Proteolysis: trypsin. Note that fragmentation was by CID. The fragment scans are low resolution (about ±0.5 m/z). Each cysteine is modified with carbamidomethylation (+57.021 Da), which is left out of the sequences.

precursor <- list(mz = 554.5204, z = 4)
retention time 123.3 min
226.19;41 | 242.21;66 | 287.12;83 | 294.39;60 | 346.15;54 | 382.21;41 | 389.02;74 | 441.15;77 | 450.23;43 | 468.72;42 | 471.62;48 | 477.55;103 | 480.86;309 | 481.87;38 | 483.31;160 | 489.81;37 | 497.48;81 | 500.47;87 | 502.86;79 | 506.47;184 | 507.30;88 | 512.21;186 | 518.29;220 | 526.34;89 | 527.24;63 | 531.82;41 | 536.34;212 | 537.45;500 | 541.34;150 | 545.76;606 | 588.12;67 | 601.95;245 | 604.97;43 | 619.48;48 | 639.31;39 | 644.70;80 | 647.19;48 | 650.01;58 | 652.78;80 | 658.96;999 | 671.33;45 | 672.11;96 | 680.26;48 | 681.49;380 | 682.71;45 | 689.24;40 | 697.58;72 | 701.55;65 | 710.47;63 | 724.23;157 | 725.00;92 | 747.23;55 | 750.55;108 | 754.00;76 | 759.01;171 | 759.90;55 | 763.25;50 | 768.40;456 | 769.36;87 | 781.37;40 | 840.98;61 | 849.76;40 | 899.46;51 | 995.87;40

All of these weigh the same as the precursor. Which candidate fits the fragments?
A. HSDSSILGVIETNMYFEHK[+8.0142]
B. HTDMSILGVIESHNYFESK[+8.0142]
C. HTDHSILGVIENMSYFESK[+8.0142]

C, which is HTDHSILGVIENMSYFESK[+8.0142]. b and y ions matched: 1 for A, 8 for B and 17 for C.

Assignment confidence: 99%
Matched peaks: 242.21 = y2, 480.86 = b9²⁺, 483.31 = b13³⁺, 518.29 = y4, 537.45 = b10²⁺, 601.95 = b11²⁺, 658.96 = b12²⁺ or b17³⁺, 681.49 = y5, 724.23 = b13²⁺, 759.01 = b14-H2O²⁺, 768.40 = y6, 769.36 = y6 13C, 899.46 = y7